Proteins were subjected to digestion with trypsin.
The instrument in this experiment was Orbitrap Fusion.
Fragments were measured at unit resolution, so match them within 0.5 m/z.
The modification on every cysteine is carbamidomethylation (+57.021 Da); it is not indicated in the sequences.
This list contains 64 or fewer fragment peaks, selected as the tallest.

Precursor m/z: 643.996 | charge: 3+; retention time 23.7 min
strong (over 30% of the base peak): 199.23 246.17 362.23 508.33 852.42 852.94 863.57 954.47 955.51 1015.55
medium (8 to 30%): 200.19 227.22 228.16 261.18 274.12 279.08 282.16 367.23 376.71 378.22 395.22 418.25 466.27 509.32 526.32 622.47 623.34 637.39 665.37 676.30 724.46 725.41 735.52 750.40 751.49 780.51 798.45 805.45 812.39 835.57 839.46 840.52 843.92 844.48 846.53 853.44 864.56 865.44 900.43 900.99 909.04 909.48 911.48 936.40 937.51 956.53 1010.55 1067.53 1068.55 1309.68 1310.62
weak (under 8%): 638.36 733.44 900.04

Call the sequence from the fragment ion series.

Given a precursor m/z of 643.996 and a charge of 3+, the neutral mass equals 1928.966 Da.

From a start of water plus a proton (19.018), the y ions read from the C-terminal end:
y(n) 261.18: +242.16 = a gap that could be E + L/I, or K/Q + N
y(n) 362.23: +101.05 = T
y(n) 509.32: +147.09 = F
y(n) 623.34: +114.02 = N
y(n) 724.46: +101.12 = T
y(n) 839.46: +115.00 = D
y(n) 954.47: +115.01 = D
y(n) 1067.53: +113.06 = L/I
y(n) 1309.68: +242.15 = a gap that could be E + L/I, or K/Q + N
From: last y ion; to: whole peptide (MH+); difference: 620.29 = residues left unassigned

Take a proton (1.007) as the start and read the b series from the N-terminus:
b2 227.22: +226.21 = a gap that could be E + P, or L/I + L/I
b(n) 508.33: +281.11 = residues left unassigned
b(n) 735.52: +227.19 = a gap that could be A + R, or K/Q + V, or L/I + N
b(n) 863.57: +128.05 = K/Q

Joining the ladders at b 508.33 and y 1309.68: 112.97 = L/I
Joining the ladders at b 735.52 and y 1309.68: 114.22 = N

From these steps alone: (226.21 Da)(281.11 Da)LN(K/Q)LDDTNFT(242.16 Da). Each L may be isoleucine.

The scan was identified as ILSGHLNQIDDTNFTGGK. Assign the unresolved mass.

IL accounts for the 226.21 gap (calc. 226.168).
SGH accounts for the 281.11 gap (calc. 281.112).
GGK accounts for the 242.16 gap (calc. 242.138).
Total: 1928.959 Da calculated, 1928.966 Da from the precursor.

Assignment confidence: firm, 99%
Marked peaks:
199.23	a(2)
227.22	b(2)
261.18	y(3)
362.23	y(4)
508.33	b(5)
509.32	y(5)
623.34	y(6)
724.46	y(7)
735.52	b(7)
780.51	y(14)++
835.57	b(15)++
839.46	y(8)
840.52	y(8) M+1
846.53	b(8)-NH3
852.42	y(16)++
863.57	b(8)
864.56	b(8) M+1
900.04	y(17)-H2O++
909.04	y(17)++
936.40	y(9)-H2O
954.47	y(9)
955.51	y(9) M+1
1067.53	y(10)
1068.55	y(10) M+1
1309.68	y(12)
1310.62	y(12) M+1